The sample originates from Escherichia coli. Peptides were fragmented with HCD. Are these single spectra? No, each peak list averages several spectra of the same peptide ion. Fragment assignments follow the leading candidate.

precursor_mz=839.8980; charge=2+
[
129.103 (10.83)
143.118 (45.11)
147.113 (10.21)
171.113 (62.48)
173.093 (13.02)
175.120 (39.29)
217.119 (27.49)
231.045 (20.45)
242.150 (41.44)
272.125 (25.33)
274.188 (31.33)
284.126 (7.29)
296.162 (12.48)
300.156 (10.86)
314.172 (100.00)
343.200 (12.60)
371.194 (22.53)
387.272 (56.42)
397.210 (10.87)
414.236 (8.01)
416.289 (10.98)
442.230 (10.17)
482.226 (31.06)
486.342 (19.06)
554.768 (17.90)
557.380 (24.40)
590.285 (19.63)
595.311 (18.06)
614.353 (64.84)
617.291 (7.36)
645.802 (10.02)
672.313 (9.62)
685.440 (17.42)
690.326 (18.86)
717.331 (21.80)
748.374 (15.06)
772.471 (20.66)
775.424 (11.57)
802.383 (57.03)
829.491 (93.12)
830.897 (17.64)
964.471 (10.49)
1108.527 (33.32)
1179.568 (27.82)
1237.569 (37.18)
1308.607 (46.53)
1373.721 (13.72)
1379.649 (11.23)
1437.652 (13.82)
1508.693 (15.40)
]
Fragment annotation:
ion	m/z
a2	143.12
b2	171.11
y1	175.12
b3	242.15
int AEA	272.13
y2	274.19
int VAE	300.16
a4	343.20
b4	371.19
y3	387.27
a5	414.24
b5	442.23
y4	486.34
y5	557.38
y10-H2O++	645.80
y6	685.44
y7	772.47
y8	829.49
prec-H2O++	830.90
y9	1237.57
y10	1308.61
y11	1437.65
y12	1508.69
Candidate: AVAEAC[Glutathione]GSQAVIVR
Probability correct: 99%
Modifications: glutathionylation on C6 | Matched intensity: 53% | Cleavages seen: 12 of 13 | Protein match: Phosphoenolpyruvate-protein phosphotransferase (ptsI, P08839) | Protein's organism: Escherichia coli